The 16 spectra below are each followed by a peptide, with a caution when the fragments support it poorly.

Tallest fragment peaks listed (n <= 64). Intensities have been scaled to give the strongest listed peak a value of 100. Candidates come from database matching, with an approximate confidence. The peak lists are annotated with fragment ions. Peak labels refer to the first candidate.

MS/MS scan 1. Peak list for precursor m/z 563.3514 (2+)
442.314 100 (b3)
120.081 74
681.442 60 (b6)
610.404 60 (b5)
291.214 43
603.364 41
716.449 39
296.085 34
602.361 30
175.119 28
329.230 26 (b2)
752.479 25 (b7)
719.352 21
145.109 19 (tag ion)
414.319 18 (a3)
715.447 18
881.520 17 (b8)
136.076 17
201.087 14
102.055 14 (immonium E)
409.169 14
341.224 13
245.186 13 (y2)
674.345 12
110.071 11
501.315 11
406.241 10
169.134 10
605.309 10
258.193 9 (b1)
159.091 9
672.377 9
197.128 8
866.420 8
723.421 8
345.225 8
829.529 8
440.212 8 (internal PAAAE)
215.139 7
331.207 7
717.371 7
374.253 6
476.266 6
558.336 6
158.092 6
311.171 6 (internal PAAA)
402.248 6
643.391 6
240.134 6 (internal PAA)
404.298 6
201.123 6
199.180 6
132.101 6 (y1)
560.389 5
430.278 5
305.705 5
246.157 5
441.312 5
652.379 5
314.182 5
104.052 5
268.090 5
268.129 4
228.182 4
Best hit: [iTRAQ4plex]-LALPAAAELL
Confidence: 0.99
Modifications: an iTRAQ 4-plex tag on the N-terminus; Theoretical neutral mass: 1124.6927 Da; Bonds covered: 8 of 9; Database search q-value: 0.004; Residues the ladder does not order: P4-A5

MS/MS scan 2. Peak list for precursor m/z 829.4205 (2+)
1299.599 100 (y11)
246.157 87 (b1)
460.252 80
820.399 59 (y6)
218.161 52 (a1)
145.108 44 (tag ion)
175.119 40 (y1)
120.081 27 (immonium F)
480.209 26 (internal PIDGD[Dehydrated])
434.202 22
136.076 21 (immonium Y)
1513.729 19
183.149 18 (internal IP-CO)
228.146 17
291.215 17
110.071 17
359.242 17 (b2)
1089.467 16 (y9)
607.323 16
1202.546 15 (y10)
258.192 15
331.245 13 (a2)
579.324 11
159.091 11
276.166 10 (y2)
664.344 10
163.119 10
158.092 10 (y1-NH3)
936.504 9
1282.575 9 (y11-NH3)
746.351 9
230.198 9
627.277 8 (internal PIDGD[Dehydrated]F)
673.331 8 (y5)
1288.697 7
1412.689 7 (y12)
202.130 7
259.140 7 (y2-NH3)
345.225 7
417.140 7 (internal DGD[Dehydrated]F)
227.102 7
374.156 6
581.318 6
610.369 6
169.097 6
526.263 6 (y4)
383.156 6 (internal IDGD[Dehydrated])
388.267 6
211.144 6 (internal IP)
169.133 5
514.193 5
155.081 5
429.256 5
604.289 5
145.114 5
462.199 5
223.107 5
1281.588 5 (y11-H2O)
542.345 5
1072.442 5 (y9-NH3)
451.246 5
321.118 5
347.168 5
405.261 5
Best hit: [iTRAQ4plex]-TIPIDGD[Dehydrated]FFSYTR
Confidence: 0.45
Other contenders: [iTRAQ4plex]-TIPID[Dehydrated]GDFFSYTR (0.45)
Protein: Aldehyde dehydrogenase, mitochondrial (Aldh2, P47738)

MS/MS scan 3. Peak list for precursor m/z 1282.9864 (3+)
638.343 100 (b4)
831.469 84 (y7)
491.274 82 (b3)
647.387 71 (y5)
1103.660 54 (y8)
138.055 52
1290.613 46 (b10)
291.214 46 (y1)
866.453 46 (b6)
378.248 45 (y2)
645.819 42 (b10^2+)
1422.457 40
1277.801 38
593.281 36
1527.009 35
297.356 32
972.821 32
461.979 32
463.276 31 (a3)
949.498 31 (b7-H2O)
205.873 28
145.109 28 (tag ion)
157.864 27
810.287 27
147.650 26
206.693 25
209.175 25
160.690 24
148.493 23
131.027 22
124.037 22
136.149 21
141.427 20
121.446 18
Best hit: [iTRAQ4plex]-AFQFVETHGEVC[Carbamidomethyl]PANWTPESPTIK[iTRAQ4plex]PSPTASK[iTRAQ4plex] picked at isotope +1
Confidence: 0.70
Other contenders: [iTRAQ4plex]-AFQFVETHGEVC[Carbamidomethyl]PAN[Deamidated]WTPESPTIK[iTRAQ4plex]PSPTASK[iTRAQ4plex] (0.15)

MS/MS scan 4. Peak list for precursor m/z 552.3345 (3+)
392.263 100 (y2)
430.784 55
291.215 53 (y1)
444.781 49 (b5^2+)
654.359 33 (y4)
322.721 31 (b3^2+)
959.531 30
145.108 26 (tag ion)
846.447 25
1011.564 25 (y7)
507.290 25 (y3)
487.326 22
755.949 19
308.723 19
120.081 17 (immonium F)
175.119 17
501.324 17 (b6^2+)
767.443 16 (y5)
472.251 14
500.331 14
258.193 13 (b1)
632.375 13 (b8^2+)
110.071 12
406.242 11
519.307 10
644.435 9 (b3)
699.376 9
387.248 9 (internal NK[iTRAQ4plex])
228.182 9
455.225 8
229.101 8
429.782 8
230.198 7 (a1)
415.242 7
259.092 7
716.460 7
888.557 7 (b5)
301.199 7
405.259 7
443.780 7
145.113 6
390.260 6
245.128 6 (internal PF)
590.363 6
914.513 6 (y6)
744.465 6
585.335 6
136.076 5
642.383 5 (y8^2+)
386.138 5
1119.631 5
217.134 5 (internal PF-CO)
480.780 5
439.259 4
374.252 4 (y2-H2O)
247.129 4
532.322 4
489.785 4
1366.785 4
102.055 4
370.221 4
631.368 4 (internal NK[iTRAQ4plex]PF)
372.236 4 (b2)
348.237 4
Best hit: [iTRAQ4plex]-LNK[iTRAQ4plex]PFLFDTK[iTRAQ4plex]
Confidence: 0.99
Modifications: an iTRAQ 4-plex tag on the N-terminus, an iTRAQ 4-plex tag on K3 and an iTRAQ 4-plex tag on K10; Theoretical neutral mass: 1653.9819 Da; Bonds covered: 9 of 9; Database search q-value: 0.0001; Protein: Calnexin (Canx, P35564); Residues the ladder does not order: none

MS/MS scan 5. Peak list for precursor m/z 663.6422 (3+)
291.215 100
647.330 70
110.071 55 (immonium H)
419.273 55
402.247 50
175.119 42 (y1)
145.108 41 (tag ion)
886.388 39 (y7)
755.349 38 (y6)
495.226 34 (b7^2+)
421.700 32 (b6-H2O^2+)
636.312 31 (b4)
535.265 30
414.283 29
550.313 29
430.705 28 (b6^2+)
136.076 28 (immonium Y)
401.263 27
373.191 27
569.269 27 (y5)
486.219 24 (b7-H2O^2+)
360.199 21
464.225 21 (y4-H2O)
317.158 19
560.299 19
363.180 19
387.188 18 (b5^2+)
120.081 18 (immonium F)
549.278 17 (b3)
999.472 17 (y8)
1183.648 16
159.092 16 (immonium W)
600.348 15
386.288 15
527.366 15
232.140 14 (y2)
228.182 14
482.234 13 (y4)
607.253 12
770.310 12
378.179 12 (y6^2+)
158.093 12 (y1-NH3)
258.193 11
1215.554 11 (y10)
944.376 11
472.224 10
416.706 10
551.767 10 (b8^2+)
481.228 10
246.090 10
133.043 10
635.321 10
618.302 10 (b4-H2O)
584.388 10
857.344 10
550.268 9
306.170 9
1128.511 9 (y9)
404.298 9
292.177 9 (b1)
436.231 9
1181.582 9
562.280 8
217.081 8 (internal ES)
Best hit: [iTRAQ4plex]-FQESHSEIMWSSYGR picked at isotope +1
Confidence: 0.99
Modifications: an iTRAQ 4-plex tag on the N-terminus; Theoretical neutral mass: 1986.9016 Da; Bonds covered: 12 of 14; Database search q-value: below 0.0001; Protein: EF-hand calcium-binding domain-containing protein 3 (Efcab3, Q80X60); Residues the ladder does not order: Q2-E3, S12-Y13

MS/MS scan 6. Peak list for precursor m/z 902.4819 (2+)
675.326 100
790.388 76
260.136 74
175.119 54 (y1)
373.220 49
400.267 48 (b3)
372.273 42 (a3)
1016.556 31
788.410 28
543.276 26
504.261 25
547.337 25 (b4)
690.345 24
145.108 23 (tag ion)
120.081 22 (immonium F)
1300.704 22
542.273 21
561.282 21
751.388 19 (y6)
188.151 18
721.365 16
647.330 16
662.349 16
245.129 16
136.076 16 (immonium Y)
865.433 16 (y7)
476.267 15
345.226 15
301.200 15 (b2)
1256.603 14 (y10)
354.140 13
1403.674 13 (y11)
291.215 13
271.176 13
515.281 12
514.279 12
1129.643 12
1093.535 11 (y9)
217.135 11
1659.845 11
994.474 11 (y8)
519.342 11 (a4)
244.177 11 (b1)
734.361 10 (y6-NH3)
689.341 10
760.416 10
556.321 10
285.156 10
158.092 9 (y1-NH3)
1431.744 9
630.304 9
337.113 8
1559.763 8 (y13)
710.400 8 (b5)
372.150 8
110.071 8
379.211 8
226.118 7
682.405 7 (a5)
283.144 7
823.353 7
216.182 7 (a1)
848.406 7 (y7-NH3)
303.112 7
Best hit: [iTRAQ4plex]-VGVFYVENPFFGQR picked at isotope +1
Confidence: 0.90
Modifications: an iTRAQ 4-plex tag on the N-terminus; Theoretical neutral mass: 1801.9273 Da; Bonds covered: 9 of 13; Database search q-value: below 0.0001; Protein: Protein-arginine deiminase type-2 (Padi2, Q08642); Residues the ladder does not order: P9-Q13

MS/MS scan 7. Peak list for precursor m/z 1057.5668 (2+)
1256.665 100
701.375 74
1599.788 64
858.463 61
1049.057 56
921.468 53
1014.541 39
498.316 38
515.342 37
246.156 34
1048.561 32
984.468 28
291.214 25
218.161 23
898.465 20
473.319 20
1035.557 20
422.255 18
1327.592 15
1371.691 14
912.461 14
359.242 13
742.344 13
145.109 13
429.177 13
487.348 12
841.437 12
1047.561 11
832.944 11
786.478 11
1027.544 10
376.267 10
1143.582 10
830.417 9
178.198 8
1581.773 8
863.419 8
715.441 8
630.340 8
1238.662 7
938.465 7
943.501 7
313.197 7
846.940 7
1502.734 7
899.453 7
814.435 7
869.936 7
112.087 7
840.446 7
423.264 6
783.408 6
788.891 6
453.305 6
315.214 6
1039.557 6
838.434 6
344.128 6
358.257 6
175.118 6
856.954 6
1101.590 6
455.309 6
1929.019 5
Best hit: unidentified

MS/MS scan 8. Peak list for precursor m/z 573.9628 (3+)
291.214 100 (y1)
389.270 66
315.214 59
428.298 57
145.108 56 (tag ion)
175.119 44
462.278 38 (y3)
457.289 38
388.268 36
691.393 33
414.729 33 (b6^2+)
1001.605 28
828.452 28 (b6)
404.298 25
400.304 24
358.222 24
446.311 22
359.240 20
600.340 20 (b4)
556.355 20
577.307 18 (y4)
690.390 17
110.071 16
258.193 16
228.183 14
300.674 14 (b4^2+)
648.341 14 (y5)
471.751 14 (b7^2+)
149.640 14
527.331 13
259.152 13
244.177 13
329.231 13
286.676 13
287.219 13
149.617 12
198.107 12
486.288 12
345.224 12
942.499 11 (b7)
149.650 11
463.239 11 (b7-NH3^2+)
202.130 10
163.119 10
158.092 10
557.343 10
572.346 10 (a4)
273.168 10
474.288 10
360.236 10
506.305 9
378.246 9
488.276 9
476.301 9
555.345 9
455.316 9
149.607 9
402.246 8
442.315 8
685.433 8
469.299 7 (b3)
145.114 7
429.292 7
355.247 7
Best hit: [iTRAQ4plex]-RPAMLDNEADGNK[iTRAQ4plex] picked at isotope +1
Confidence: 0.99
Modifications: an iTRAQ 4-plex tag on the N-terminus and an iTRAQ 4-plex tag on K13; Theoretical neutral mass: 1717.8661 Da; Bonds covered: 8 of 12; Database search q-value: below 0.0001; Protein: Ubiquitin carboxyl-terminal hydrolase 7 (Usp7, Q6A4J8); Residues the ladder does not order: R1-A3, L5-D6, G11-N12

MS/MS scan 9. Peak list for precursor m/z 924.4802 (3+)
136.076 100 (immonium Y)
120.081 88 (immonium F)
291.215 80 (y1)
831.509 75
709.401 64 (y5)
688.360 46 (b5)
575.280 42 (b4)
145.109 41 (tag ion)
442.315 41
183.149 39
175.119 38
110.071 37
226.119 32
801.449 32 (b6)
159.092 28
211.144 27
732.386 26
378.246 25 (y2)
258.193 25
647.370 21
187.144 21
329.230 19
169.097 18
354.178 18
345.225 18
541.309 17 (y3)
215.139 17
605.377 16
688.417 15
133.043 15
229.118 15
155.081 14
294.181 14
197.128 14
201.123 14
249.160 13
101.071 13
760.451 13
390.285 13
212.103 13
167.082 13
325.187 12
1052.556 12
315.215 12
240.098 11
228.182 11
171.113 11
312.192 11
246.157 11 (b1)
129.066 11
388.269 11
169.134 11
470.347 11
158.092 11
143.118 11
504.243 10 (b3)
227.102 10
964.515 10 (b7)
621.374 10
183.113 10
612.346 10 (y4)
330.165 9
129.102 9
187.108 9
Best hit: [iTRAQ4plex]-TEEAIIYSYGFSTIASAIPAYSK[iTRAQ4plex] picked at isotope +1
Confidence: 0.90
Modifications: an iTRAQ 4-plex tag on the N-terminus and an iTRAQ 4-plex tag on K23; Theoretical neutral mass: 2769.4356 Da; Bonds covered: 11 of 22; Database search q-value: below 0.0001; Protein: Serine palmitoyltransferase 1 (Sptlc1, O35704); Residues the ladder does not order: S8-I18

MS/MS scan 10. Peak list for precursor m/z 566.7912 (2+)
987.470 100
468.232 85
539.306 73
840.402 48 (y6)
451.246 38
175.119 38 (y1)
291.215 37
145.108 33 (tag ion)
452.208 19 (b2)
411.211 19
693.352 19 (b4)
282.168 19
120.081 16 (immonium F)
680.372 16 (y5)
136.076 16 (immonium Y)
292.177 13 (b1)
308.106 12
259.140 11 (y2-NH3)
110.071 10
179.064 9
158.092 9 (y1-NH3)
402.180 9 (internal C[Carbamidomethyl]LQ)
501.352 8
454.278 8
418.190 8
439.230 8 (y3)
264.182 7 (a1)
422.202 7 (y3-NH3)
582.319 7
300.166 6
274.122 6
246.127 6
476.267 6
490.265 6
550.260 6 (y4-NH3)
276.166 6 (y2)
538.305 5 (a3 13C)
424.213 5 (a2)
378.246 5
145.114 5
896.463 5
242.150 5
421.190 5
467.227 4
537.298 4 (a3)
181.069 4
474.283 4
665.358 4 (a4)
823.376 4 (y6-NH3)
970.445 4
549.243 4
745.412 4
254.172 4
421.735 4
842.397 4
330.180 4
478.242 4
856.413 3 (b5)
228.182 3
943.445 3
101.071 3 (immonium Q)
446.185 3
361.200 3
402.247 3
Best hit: [iTRAQ4plex]-FC[Carbamidomethyl]LQYTR picked at isotope +1
Confidence: 0.98
Modifications: an iTRAQ 4-plex tag on the N-terminus and carbamidomethylation on C2; Theoretical neutral mass: 1130.5664 Da; Bonds covered: 5 of 6; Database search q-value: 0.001; Protein: Eukaryotic translation initiation factor 3 subunit A (Eif3a, P23116); Residues the ladder does not order: L3-Q4

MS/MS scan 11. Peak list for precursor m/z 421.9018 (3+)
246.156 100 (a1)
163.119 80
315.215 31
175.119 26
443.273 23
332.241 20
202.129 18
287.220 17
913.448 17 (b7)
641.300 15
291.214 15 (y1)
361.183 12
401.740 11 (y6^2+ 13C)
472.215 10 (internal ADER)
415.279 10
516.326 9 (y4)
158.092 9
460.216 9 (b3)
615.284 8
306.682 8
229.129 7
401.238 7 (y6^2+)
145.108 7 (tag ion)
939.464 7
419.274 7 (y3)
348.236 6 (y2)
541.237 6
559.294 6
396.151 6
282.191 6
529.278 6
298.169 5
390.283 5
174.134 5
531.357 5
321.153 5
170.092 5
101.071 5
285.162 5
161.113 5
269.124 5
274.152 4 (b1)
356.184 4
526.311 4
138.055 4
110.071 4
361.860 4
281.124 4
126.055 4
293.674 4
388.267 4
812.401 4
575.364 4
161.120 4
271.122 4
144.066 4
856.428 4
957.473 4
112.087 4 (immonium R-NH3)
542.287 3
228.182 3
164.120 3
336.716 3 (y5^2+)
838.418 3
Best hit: [iTRAQ4plex]-EADERPAGK[iTRAQ4plex] picked at isotope +3
Confidence: 0.95
Modifications: an iTRAQ 4-plex tag on the N-terminus and an iTRAQ 4-plex tag on K9; Theoretical neutral mass: 1259.6713 Da; Bonds covered: 7 of 8; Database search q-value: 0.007; Protein: Myoferlin (Myof, Q69ZN7); Residues the ladder does not order: A2-D3

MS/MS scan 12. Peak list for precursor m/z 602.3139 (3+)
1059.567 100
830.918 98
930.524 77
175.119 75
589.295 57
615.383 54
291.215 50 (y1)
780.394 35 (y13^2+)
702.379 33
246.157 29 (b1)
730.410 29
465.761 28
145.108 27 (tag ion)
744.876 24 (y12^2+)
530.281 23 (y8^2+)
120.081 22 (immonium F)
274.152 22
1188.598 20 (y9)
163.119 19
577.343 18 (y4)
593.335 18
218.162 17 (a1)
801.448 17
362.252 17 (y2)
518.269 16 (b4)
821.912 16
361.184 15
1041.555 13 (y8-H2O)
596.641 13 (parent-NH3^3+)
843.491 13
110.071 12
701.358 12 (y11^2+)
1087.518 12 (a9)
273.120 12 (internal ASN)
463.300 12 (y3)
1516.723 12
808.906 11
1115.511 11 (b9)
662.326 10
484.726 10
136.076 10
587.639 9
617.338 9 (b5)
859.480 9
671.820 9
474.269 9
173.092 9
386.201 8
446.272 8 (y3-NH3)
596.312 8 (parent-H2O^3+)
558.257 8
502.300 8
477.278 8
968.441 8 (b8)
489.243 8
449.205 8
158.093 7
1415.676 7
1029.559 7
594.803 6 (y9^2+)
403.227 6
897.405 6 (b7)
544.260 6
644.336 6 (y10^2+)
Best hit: [iTRAQ4plex]-TASNVEEAFINTAK[iTRAQ4plex] and a sodium ion in place of a proton (+21.982 Da), position not fixed by the fragments
Confidence: 0.90
Protein: Ras-related protein Rab-2A (Rab2a, P53994)

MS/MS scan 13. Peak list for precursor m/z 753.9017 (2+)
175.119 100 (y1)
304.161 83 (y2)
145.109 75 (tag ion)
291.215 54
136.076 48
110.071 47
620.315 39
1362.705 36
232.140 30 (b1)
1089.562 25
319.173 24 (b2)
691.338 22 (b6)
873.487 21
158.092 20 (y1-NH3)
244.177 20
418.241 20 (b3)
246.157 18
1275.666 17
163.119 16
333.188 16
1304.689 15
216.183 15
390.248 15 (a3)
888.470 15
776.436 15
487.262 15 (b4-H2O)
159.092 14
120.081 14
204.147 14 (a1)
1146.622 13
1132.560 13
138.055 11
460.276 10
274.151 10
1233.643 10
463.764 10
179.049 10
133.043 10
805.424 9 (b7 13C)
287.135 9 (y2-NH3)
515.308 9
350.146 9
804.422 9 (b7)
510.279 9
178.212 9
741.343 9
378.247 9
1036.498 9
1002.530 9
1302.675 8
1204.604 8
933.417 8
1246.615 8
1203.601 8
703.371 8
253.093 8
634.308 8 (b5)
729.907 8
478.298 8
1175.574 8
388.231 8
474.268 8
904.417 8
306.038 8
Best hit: [iTRAQ4plex]-SSVSEGILAVDER picked at isotope +1
Confidence: 0.99
Modifications: an iTRAQ 4-plex tag on the N-terminus; Theoretical neutral mass: 1504.7855 Da; Bonds covered: 8 of 12; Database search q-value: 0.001; Protein: Conserved oligomeric Golgi complex subunit 2 (Cog2, Q921L5); Residues the ladder does not order: S4-E5, L8-D11

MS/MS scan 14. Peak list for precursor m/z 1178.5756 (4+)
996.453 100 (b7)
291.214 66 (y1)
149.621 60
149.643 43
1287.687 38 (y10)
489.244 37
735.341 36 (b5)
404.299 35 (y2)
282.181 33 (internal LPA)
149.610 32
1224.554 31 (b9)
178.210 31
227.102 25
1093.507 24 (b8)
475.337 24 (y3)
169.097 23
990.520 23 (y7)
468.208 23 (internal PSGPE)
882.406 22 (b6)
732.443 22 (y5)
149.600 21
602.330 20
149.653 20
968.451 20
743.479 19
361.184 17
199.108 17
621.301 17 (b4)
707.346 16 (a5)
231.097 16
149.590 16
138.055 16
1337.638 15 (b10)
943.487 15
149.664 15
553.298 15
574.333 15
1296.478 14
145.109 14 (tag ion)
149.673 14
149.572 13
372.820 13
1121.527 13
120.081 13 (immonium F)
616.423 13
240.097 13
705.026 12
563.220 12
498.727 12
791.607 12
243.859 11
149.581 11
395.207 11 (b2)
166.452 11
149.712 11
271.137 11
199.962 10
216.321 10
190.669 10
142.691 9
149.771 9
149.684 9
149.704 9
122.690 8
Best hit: [iTRAQ4plex]-YSPENFNPMLPALIQQEYPSGPEITEMSDPTVEEEQALK[iTRAQ4plex] picked at isotope +1
Confidence: 0.85
Modifications: an iTRAQ 4-plex tag on the N-terminus and an iTRAQ 4-plex tag on K39; Theoretical neutral mass: 4709.2648 Da; Bonds covered: 14 of 38; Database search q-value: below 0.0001; Protein: Radial spoke head protein 6 homolog A (Rsph6a, Q8CDR2); Residues the ladder does not order: Y1-S2, P3-E4, P11-D29, P30-V32, E35-Q36

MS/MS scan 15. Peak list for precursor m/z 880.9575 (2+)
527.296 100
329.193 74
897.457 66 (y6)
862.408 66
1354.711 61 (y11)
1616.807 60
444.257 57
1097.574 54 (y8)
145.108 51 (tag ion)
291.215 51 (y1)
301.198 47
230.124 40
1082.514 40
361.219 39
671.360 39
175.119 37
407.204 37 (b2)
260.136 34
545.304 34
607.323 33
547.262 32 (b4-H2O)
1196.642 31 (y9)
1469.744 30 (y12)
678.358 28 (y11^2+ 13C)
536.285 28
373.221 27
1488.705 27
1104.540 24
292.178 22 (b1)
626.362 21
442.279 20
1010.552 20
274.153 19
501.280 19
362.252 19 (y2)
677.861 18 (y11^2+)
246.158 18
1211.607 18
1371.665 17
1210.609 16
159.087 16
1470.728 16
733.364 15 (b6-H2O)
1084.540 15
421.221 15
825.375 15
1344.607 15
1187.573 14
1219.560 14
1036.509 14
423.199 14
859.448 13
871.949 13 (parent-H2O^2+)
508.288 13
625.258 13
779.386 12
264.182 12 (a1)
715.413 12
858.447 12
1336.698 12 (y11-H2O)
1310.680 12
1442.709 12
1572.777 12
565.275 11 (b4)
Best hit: [iTRAQ4plex]-FDGTVSIPETWAK[iTRAQ4plex] + a sodium ion in place of a proton (+21.982 Da) (site open)
Confidence: 0.90
Protein: Tektin-5 (Tekt5, G5E8A8)

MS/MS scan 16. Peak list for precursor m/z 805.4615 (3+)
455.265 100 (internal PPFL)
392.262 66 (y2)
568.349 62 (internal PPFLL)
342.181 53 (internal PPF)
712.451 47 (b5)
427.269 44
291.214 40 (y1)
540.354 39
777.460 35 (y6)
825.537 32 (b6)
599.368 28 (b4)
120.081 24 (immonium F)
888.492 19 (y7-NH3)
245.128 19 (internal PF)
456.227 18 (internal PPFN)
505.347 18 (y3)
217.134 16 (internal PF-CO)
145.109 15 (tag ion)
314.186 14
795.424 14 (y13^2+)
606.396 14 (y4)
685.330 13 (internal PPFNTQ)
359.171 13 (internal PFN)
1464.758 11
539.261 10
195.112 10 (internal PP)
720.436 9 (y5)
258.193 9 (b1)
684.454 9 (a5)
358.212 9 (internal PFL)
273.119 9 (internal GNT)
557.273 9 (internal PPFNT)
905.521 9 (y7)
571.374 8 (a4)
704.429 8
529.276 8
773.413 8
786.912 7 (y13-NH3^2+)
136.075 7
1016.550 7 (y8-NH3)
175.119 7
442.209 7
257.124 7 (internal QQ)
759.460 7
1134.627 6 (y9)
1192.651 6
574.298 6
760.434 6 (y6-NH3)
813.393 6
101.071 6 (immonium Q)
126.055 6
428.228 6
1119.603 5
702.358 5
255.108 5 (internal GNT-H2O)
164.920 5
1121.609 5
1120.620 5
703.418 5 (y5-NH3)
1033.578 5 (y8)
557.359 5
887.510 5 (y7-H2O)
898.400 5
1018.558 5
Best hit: [iTRAQ4plex]-LPPFLLPPFNTQQGNTITK[iTRAQ4plex]
Confidence: 0.99
Modifications: an iTRAQ 4-plex tag on the N-terminus and an iTRAQ 4-plex tag on K19; Theoretical neutral mass: 2413.3613 Da; Bonds covered: 13 of 18; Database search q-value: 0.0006; Protein: 4930432K09Rik protein (Prr27, Q3SYJ2); Residues the ladder does not order: P2-F4, P7-N10

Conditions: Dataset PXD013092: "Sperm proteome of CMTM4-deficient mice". Sample species: Mus musculus. Experimental condition: material: sperm; itraq mix: Cmtm4 knockout and wild type. Enzyme used for proteolysis: trypsin. The instrument was Q Exactive.